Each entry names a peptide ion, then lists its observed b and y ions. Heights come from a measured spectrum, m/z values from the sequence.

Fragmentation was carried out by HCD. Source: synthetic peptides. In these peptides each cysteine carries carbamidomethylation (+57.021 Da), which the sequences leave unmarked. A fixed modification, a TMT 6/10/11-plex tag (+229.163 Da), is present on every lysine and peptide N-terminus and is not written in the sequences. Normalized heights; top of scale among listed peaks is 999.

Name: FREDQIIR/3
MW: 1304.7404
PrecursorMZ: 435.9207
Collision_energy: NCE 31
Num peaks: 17
175.119 330 y1
267.173 60 b2++
288.203 160 y2
331.695 40 b3++
377.239 50 b1
389.208 999 b4++
401.287 130 y3
453.238 350 b5++
465.262 20 y7++
509.780 240 b6++
529.346 330 y4
566.322 110 b7++
644.373 40 y5
773.415 20 y6
777.409 20 b4
905.468 20 b5
1018.552 20 b6

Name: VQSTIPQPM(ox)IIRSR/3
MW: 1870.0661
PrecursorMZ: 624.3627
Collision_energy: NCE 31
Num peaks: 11
175.119 118 y1
329.239 118 b1
444.758 235 y7++
457.297 59 b2
557.313 235 y9++
613.856 59 y10++
645.377 411 b4
758.461 999 b5
771.925 118 y13++
888.508 176 y7
983.572 176 b7

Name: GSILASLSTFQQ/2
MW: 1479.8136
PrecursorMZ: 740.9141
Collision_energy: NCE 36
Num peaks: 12
147.076 100 y1
275.135 80 y2
287.192 30 b1
374.224 120 b2
487.308 420 b3
600.392 669 b4
671.429 789 b5
758.461 999 b6
871.545 370 b7
958.577 320 b8
1059.625 110 b9
1206.693 20 b10

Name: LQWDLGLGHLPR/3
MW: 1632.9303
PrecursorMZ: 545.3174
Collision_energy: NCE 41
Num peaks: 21
175.119 260 y1
261.661 220 y4++
272.172 450 y2
290.172 130 y5++
343.254 380 b1
346.714 20 y6++
375.224 60 y7++
385.256 320 y3
471.313 709 b2
522.315 140 y4
579.336 569 y5
657.392 130 b3
692.420 160 y6
749.442 440 y7
772.419 999 b4
862.526 130 y8
885.503 90 b5
942.525 270 b6
977.553 30 y9
1055.609 20 b7
1112.630 50 b8

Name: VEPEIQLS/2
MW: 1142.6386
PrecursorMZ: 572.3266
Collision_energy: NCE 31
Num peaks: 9
106.050 20 y1
219.134 120 y2
329.239 20 b1
347.193 20 y3
458.281 200 b2
555.334 20 b3
684.377 999 b4
797.461 440 b5
925.519 519 b6